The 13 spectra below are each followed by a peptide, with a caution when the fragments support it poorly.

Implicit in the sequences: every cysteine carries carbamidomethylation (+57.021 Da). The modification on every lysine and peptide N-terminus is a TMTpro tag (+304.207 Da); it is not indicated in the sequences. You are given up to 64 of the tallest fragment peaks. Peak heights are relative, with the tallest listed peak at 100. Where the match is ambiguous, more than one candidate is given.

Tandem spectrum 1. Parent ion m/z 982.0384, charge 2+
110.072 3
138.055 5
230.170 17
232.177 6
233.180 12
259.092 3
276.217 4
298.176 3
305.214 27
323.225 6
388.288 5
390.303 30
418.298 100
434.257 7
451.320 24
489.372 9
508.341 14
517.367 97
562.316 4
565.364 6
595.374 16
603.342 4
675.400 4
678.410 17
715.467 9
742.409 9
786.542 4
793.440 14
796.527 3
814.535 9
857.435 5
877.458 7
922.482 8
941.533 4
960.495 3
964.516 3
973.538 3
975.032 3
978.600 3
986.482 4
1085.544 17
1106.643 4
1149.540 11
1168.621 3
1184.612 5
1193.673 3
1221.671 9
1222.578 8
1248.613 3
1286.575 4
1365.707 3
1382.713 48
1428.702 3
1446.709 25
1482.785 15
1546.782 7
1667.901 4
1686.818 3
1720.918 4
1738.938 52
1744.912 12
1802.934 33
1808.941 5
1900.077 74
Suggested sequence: IVPTVYEDM(ox)SGK
Assignment confidence: 0.99
Competing matches: none close
Chemical formula: C75[13C]14H145N15[15N]4O27S; Precursor error: -0.3 ppm; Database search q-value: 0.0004; Species: Python bivittatus
Labelled peaks: [(451.320, "y1"), (508.341, "y2"), (595.374, "y3"), (742.409, "y4"), (857.435, "y5"), (986.482, "y6"), (1149.540, "y7"), (1248.613, "y8"), (1446.709, "y10"), (418.298, "b1"), (517.367, "b2"), (715.467, "b4"), (814.535, "b5"), (1106.643, "b7"), (1221.671, "b8"), (678.410, "y4-CH4SO"), (793.440, "y5-CH4SO"), (922.482, "y6-CH4SO"), (1085.544, "y7-CH4SO"), (1184.612, "y8-CH4SO"), (1382.713, "y10-CH4SO"), (1428.702, "y10-H2O"), (796.527, "b5-H2O"), (390.303, "a1"), (489.372, "a2"), (786.542, "a5"), (1193.673, "a8"), (298.176, "VPT internal"), (305.214, "intact tag")]

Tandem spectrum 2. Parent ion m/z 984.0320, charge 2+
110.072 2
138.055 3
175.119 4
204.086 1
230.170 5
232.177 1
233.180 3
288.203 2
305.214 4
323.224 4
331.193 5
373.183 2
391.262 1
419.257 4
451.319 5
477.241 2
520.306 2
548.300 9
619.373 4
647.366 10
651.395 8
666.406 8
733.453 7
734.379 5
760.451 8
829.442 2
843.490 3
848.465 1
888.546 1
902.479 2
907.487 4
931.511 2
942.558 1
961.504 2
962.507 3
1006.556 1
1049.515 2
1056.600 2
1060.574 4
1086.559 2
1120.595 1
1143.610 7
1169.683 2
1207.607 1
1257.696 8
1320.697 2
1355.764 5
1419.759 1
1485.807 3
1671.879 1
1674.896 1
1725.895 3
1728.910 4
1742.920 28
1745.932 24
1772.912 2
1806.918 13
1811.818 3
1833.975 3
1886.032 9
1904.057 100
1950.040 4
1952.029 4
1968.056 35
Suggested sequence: NEVLM(ox)VNIGSLSTGGR
Assignment confidence: 0.99
Competing matches: none close
Chemical formula: C76[13C]7H144N22[15N]2O28S; Precursor error: +0.8 ppm; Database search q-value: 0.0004; Species: Python bivittatus
Labelled peaks: [(175.119, "y1"), (477.241, "y5"), (734.379, "y8"), (961.504, "y10"), (1060.574, "y11"), (1207.607, "y12"), (1320.697, "y13"), (1419.759, "y14"), (419.257, "b1"), (548.300, "b2"), (647.366, "b3"), (760.451, "b4"), (907.487, "b5"), (1006.556, "b6"), (1120.595, "b7"), (373.183, "y4-NH3"), (1143.610, "y12-CH4SO"), (1355.764, "y14-CH4SO"), (843.490, "b5-CH4SO"), (942.558, "b6-CH4SO"), (1056.600, "b7-CH4SO"), (1169.683, "b8-CH4SO"), (391.262, "a1"), (520.306, "a2"), (619.373, "a3"), (305.214, "intact tag")]

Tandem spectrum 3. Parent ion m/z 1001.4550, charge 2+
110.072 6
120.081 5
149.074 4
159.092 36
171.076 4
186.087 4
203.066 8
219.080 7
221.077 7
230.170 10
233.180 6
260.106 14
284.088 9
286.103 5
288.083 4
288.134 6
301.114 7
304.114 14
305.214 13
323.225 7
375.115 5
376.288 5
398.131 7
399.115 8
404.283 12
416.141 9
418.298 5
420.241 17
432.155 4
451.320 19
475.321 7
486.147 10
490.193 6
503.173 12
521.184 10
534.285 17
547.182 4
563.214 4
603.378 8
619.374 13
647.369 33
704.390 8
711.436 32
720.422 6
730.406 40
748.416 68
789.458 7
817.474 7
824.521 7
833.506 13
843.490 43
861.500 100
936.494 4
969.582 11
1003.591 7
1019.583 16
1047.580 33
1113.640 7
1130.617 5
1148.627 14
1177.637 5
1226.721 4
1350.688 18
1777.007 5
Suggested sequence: DNLTLWTSDMQGDDS
Assignment confidence: 0.99
Competing matches: none close
Chemical formula: C77[13C]7H129N19[15N]2O33S; Precursor error: -0.2 ppm; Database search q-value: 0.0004; Species: Python bivittatus
Labelled peaks: [(221.077, "y2"), (521.184, "y5"), (420.241, "b1"), (534.285, "b2"), (647.369, "b3"), (748.416, "b4"), (861.500, "b5"), (1047.580, "b6"), (1148.627, "b7"), (1350.688, "b9"), (203.066, "y2-H2O"), (375.115, "y4-H2O"), (503.173, "y5-H2O"), (730.406, "b4-H2O"), (843.490, "b5-H2O"), (1130.617, "b7-H2O"), (619.374, "a3"), (720.422, "a4"), (833.506, "a5"), (1019.583, "a6"), (186.087, "QG internal"), (260.106, "MQ internal"), (286.103, "TSD-H2O internal"), (288.083, "GDD internal"), (288.134, "WT internal"), (301.114, "QGD internal"), (304.114, "TSD internal"), (416.141, "QGDD internal"), (432.155, "DMQG internal"), (490.193, "WTSD internal"), (159.092, "Imm-W"), (305.214, "intact tag")]

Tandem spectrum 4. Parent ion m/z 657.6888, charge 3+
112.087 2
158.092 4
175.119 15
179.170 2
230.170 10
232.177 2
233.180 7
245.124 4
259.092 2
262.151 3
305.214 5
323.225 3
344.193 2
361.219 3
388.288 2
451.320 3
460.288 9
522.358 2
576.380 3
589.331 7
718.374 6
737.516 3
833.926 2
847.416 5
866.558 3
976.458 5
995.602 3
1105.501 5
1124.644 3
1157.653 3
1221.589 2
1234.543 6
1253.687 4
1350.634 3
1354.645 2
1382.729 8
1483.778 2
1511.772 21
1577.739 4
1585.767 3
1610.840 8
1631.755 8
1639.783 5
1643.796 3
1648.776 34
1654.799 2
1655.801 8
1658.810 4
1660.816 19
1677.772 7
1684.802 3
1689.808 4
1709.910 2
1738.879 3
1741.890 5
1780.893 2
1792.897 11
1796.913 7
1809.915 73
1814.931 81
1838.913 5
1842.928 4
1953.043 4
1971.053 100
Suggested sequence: KEEEEEEVVSR
Assignment confidence: 0.99
Competing matches: none close
Chemical formula: C71[13C]14H141N17[15N]4O31; Precursor error: -0.4 ppm; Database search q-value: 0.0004; Species: Python bivittatus
Labelled peaks: [(175.119, "y1"), (262.151, "y2"), (361.219, "y3"), (460.288, "y4"), (589.331, "y5"), (718.374, "y6"), (847.416, "y7"), (976.458, "y8"), (1105.501, "y9"), (1234.543, "y10"), (737.516, "b1"), (866.558, "b2"), (995.602, "b3"), (1124.644, "b4"), (1253.687, "b5"), (1382.729, "b6"), (1511.772, "b7"), (1610.840, "b8"), (1709.910, "b9"), (158.092, "y1-NH3"), (245.124, "y2-NH3"), (344.193, "y3-NH3"), (1483.778, "a7"), (1971.053, "p"), (112.087, "Imm-R-NH3"), (305.214, "intact tag")]

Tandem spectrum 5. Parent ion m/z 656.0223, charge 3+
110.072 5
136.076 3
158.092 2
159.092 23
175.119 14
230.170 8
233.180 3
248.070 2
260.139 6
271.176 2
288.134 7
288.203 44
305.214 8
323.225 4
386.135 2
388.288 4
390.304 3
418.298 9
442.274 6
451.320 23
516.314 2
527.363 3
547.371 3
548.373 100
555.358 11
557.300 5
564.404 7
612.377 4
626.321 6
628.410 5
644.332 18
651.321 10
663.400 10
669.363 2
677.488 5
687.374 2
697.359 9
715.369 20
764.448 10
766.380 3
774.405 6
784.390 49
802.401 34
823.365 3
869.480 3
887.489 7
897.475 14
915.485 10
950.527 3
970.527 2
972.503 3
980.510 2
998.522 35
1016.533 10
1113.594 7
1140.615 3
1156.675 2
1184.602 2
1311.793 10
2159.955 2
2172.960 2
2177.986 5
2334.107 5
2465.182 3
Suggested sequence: HDSASLTWTDPK
Assignment confidence: 0.99
Competing matches: none close
Chemical formula: C75[13C]14H138N18[15N]4O27; Precursor error: -0.1 ppm; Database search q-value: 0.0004; Species: Python bivittatus
Labelled peaks: [(451.320, "y1"), (548.373, "y2"), (663.400, "y3"), (764.448, "y4"), (950.527, "y5"), (442.274, "b1"), (557.300, "b2"), (644.332, "b3"), (715.369, "b4"), (802.401, "b5"), (915.485, "b6"), (1016.533, "b7"), (626.321, "b3-H2O"), (697.359, "b4-H2O"), (784.390, "b5-H2O"), (897.475, "b6-H2O"), (998.522, "b7-H2O"), (1184.602, "b8-H2O"), (687.374, "a4"), (774.405, "a5"), (887.489, "a6"), (260.139, "TW-CO internal"), (288.134, "TW internal"), (110.072, "Imm-H"), (159.092, "Imm-W"), (305.214, "intact tag")]

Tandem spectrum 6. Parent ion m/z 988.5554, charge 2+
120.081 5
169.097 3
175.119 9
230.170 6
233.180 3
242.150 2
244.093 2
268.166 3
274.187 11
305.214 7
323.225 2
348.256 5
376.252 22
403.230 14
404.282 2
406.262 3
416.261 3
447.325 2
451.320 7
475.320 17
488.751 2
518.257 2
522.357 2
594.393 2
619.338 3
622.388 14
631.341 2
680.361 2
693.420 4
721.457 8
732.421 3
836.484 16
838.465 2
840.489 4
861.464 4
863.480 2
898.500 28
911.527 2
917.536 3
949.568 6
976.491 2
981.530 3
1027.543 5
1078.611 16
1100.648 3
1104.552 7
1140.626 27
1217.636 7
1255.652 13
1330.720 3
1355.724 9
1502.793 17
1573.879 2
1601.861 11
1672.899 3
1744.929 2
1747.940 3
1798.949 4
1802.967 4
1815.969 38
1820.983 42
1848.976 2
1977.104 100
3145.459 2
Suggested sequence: AVFVDLEPAVIDEVR
Assignment confidence: 0.99
Competing matches: none close
Chemical formula: C84[13C]7H147N19[15N]2O27; Precursor error: +0.6 ppm; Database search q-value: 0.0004; Species: Python bivittatus
Labelled peaks: [(175.119, "y1"), (274.187, "y2"), (403.230, "y3"), (518.257, "y4"), (631.341, "y5"), (898.500, "y8"), (1027.543, "y9"), (1140.626, "y10"), (1255.652, "y11"), (376.252, "b1"), (475.320, "b2"), (622.388, "b3"), (721.457, "b4"), (836.484, "b5"), (949.568, "b6"), (1078.611, "b7"), (1573.879, "b12"), (348.256, "a1"), (447.325, "a2"), (594.393, "a3"), (268.166, "PAV internal"), (120.081, "Imm-F"), (305.214, "intact tag")]

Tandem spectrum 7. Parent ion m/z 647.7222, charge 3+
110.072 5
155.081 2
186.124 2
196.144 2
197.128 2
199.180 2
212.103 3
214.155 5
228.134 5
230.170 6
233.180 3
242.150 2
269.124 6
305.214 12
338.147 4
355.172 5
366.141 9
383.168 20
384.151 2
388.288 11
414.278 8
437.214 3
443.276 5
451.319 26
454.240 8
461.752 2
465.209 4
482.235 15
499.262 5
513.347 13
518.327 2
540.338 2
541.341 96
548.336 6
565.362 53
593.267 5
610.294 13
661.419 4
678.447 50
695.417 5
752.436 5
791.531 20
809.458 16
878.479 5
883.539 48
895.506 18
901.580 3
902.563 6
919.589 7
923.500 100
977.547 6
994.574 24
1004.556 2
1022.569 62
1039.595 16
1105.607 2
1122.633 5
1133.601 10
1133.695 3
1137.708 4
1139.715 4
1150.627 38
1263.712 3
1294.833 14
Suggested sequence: HVPGGGNVQILNK
Assignment confidence: 0.99
Competing matches: none close
Chemical formula: C74[13C]14H147N21[15N]4O23; Precursor error: -0.3 ppm; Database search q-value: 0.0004; Species: Python bivittatus
Labelled peaks: [(451.319, "y1"), (565.362, "y2"), (678.447, "y3"), (791.531, "y4"), (919.589, "y5"), (541.341, "b2"), (695.417, "b4"), (752.436, "b5"), (809.458, "b6"), (923.500, "b7"), (1022.569, "b8"), (1150.627, "b9"), (1263.712, "b10"), (548.336, "y2-NH3"), (661.419, "y3-NH3"), (902.563, "y5-NH3"), (1004.556, "b8-H2O"), (1133.601, "b9-NH3"), (414.278, "a1"), (513.347, "a2"), (895.506, "a7"), (994.574, "a8"), (1122.633, "a9"), (155.081, "PG internal"), (197.128, "VP internal"), (212.103, "PGG internal"), (214.155, "QI-CO internal"), (228.134, "VQ internal"), (242.150, "QI internal"), (269.124, "PGGG internal"), (383.168, "PGGGN internal"), (482.235, "PGGGNV internal"), (110.072, "Imm-H"), (305.214, "intact tag")]

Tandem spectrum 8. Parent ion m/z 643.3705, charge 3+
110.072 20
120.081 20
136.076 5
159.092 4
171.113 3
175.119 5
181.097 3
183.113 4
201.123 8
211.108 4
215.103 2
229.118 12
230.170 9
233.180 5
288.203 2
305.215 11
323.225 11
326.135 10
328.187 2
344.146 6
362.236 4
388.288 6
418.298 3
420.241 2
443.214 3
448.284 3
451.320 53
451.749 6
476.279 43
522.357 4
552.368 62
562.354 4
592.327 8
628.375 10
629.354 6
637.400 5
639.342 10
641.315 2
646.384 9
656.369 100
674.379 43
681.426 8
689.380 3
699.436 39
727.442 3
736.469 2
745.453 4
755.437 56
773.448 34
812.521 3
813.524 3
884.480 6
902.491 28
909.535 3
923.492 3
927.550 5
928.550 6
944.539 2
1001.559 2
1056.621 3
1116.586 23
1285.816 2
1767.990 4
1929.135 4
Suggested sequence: GNPTVEVDLFTK
Assignment confidence: 0.99
Competing matches: none close
Chemical formula: C75[13C]14H144N16[15N]4O26; Precursor error: -0.8 ppm; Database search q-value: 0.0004; Species: Python bivittatus
Labelled peaks: [(451.320, "y1"), (552.368, "y2"), (699.436, "y3"), (812.521, "y4"), (927.550, "y5"), (362.236, "b1"), (476.279, "b2"), (674.379, "b4"), (773.448, "b5"), (902.491, "b6"), (1001.559, "b7"), (1116.586, "b8"), (681.426, "y3-H2O"), (909.535, "y5-H2O"), (656.369, "b4-H2O"), (755.437, "b5-H2O"), (884.480, "b6-H2O"), (448.284, "a2"), (646.384, "a4"), (745.453, "a5"), (183.113, "TV-H2O internal"), (201.123, "TV internal"), (211.108, "VE-H2O internal"), (215.103, "VD internal"), (229.118, "VE internal"), (326.135, "EVD-H2O internal"), (328.187, "VEV internal"), (344.146, "EVD internal"), (443.214, "VEVD internal"), (641.315, "PTVEVD internal"), (120.081, "Imm-F"), (305.215, "intact tag")]

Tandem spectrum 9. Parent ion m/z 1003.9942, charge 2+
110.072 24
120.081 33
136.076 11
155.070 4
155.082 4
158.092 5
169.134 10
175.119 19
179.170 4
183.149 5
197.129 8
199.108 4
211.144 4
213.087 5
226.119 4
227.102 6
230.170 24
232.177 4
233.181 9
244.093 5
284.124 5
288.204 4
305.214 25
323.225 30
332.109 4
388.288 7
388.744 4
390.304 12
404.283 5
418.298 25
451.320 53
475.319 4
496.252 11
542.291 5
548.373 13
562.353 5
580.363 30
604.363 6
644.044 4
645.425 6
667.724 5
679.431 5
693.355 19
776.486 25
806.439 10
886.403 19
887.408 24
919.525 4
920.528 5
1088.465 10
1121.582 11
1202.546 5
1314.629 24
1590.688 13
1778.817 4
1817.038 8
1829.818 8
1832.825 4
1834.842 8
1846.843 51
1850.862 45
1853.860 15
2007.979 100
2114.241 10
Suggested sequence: ICDLLSDFNEFSSR
Assignment confidence: 0.99
Competing matches: none close
Chemical formula: C81[13C]7H136N20[15N]2O29S; Precursor error: -0.1 ppm; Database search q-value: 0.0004; Species: Python bivittatus
Labelled peaks: [(175.119, "y1"), (496.252, "y4"), (886.403, "y7"), (1088.465, "y9"), (1314.629, "y11"), (418.298, "b1"), (693.355, "b3"), (806.439, "b4"), (919.525, "b5"), (1121.582, "b7"), (158.092, "y1-NH3"), (390.304, "a1"), (120.081, "Imm-F"), (305.214, "intact tag")]

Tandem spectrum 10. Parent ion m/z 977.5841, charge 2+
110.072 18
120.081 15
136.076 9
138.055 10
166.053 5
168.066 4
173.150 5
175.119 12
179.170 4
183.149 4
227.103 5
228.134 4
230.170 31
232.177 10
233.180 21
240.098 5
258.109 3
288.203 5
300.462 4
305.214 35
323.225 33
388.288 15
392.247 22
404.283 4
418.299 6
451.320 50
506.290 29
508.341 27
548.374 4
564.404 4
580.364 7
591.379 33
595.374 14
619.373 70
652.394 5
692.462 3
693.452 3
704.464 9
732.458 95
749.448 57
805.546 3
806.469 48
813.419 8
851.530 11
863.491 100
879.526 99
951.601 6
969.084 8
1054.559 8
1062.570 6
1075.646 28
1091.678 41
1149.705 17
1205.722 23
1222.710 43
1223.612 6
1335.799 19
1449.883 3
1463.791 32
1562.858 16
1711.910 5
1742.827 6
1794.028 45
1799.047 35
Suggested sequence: SNIIFVLGGPGSGK
Assignment confidence: 0.99
Competing matches: none close
Chemical formula: C77[13C]14H150N18[15N]4O24; Precursor error: -0.4 ppm; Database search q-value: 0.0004; Species: Python bivittatus
Labelled peaks: [(451.320, "y1"), (508.341, "y2"), (595.374, "y3"), (652.394, "y4"), (749.448, "y5"), (806.469, "y6"), (863.491, "y7"), (1075.646, "y9"), (1222.710, "y10"), (1335.799, "y11"), (392.247, "b1"), (506.290, "b2"), (619.373, "b3"), (732.458, "b4"), (879.526, "b5"), (1091.678, "b7"), (1205.722, "b9"), (591.379, "a3"), (704.464, "a4"), (851.530, "a5"), (228.134, "NI internal"), (120.081, "Imm-F"), (305.214, "intact tag")]

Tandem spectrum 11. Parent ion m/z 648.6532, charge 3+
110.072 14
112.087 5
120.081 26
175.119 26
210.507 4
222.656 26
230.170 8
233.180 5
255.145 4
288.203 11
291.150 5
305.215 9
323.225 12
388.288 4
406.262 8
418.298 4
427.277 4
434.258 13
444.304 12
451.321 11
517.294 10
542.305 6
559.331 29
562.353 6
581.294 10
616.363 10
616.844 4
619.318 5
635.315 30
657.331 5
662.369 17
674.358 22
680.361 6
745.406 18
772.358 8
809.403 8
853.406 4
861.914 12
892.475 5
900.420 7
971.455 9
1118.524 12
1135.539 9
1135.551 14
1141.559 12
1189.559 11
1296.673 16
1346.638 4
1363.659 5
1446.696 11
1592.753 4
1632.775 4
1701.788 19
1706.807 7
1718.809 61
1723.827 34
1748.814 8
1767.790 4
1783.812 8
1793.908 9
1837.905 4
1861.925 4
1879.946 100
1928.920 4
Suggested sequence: EM(ox)VEFAQDDDRLR
Assignment confidence: 0.99
Competing matches: none close
Chemical formula: C75[13C]7H131N21[15N]2O29S; Precursor error: -0.1 ppm; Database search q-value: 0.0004; Species: Python bivittatus
Labelled peaks: [(175.119, "y1"), (288.203, "y2"), (444.304, "y3"), (222.656, "y3^2"), (559.331, "y4"), (674.358, "y5"), (1135.551, "y9"), (1363.659, "y11"), (434.258, "b1"), (581.294, "b2"), (680.361, "b3"), (809.403, "b4"), (427.277, "y3-NH3"), (542.305, "y4-NH3"), (657.331, "y5-NH3"), (772.358, "y6-NH3"), (900.420, "y7-NH3"), (971.455, "y8-NH3"), (1118.524, "y9-NH3"), (1346.638, "y11-NH3"), (1446.696, "y12-CH4SO"), (517.294, "b2-CH4SO"), (616.363, "b3-CH4SO"), (745.406, "b4-CH4SO"), (892.475, "b5-CH4SO"), (1592.753, "b11-CH4SO"), (406.262, "a1"), (112.087, "Imm-R-NH3"), (120.081, "Imm-F"), (305.215, "intact tag")]

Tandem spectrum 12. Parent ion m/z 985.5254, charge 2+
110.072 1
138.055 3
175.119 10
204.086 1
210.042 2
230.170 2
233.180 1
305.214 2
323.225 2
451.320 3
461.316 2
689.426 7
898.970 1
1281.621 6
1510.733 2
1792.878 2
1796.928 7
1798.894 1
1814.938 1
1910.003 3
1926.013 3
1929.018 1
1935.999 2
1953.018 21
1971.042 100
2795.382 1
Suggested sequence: RLDVTVQSFGWSDR
Assignment confidence: 0.60
Competing matches: another sequence or form (confidence 0.40)
Labelled peaks: [(175.119, "y1"), (1281.621, "y11"), (461.316, "b1"), (689.426, "b3"), (305.214, "intact tag")]

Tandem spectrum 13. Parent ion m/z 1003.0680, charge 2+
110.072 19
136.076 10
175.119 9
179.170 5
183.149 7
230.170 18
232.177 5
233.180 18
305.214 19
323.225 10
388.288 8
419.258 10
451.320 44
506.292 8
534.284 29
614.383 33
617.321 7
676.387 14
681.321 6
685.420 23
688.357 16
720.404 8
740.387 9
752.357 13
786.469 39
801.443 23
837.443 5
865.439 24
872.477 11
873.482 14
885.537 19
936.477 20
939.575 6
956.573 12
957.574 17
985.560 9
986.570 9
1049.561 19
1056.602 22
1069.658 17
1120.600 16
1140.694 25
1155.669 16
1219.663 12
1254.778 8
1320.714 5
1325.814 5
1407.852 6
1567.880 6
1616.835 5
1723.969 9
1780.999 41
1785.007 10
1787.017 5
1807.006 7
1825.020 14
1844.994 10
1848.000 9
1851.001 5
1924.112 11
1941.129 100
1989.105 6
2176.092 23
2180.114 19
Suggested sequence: NDM(ox)AIALAVTAYK
Assignment confidence: 0.99
Competing matches: none close
Chemical formula: C77[13C]14H151N17[15N]4O26S; Precursor error: +0.2 ppm; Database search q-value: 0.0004; Species: Python bivittatus
Labelled peaks: [(451.320, "y1"), (614.383, "y2"), (685.420, "y3"), (786.469, "y4"), (885.537, "y5"), (956.573, "y6"), (1069.658, "y7"), (1140.694, "y8"), (419.258, "b1"), (534.284, "b2"), (681.321, "b3"), (752.357, "b4"), (865.439, "b5"), (936.477, "b6"), (1049.561, "b7"), (1120.600, "b8"), (1219.663, "b9"), (1320.714, "b10"), (1407.852, "y11-CH4SO"), (617.321, "b3-CH4SO"), (688.357, "b4-CH4SO"), (801.443, "b5-CH4SO"), (872.477, "b6-CH4SO"), (985.560, "b7-CH4SO"), (1056.602, "b8-CH4SO"), (1155.669, "b9-CH4SO"), (506.292, "a2"), (837.443, "a5"), (136.076, "Imm-Y"), (305.214, "intact tag"), (986.570, "b7-CH4SO isotope")]

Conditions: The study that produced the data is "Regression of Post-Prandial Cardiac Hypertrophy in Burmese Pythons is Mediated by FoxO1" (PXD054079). The origin of the sample is Python bivittatus. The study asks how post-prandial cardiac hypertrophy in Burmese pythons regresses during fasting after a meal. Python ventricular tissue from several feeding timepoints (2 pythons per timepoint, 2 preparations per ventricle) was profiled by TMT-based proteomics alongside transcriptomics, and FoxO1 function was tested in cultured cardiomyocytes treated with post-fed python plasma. The protease used was trypsin. Instrument of acquisition: Q Exactive HF-X. Multiply charged fragments may be listed at their singly charged m/z, since the data were charge-deconvoluted.